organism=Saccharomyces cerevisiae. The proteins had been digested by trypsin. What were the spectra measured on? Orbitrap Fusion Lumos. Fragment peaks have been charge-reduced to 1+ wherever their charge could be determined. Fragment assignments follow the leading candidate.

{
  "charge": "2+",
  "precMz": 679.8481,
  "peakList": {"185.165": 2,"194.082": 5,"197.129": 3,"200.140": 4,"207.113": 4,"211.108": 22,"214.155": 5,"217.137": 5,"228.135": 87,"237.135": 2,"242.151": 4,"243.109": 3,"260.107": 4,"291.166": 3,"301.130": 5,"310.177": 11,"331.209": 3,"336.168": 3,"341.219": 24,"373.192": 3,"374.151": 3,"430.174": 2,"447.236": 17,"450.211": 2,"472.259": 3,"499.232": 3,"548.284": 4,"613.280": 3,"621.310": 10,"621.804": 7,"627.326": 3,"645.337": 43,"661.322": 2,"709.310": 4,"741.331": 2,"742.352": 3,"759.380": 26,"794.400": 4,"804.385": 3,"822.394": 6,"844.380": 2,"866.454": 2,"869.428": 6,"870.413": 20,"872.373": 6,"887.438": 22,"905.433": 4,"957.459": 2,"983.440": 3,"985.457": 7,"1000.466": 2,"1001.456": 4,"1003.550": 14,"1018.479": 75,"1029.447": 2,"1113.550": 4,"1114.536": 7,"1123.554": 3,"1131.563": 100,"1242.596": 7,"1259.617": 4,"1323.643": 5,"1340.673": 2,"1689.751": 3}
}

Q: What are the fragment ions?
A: 310.18 (y2 +YK) | 447.24 (y3 +H) | 548.28 (y4 +T) | 645.34 (y5 +P) | 759.38 (y6 +N) | 887.44 (y7 +Q) | 1018.48 (y8 +M) | 1131.56 (y9 +I) | 1259.62 (y10 +Q) | 228.14 (b2 +VQ) | 341.22 (b3 +I) | 472.26 (b4 +M) | 627.33 (y5-18) | 742.35 (y6-17) | 869.43 (y7-18) | 870.41 (y7-17) | 1000.47 (y8-18) | 1001.46 (y8-17) | 1113.55 (y9-18) | 1114.54 (y9-17) | 1242.60 (y10-17) | 621.31 (y10-18(2+)) | 621.80 (y10-17(2+)) | 211.11 (b2-17) | 200.14 (a2) | 214.16 (int QI-28) | 242.15 (int QI) | 243.11 (int QN) | 260.11 (int MQ) | 301.13 (int HY) | 336.17 (int PTH) | 373.19 (int QIM) | 374.15 (int MQN) | 450.21 (int NPTH) | 499.23 (int PTHY)

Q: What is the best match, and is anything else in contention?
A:
* VQIMQNPTHYK | high

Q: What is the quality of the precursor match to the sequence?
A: From the calculated m/z, 679.8479, an error of +0.3 ppm follows.

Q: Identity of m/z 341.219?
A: mz=341.219; ion=b3; description=the first 3 residues (VQI), charge 1+

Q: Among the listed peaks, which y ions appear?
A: y2, y3, y4, y5, y6, y7, y8, y9 and y10.

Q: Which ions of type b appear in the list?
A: b2, b3 and b4.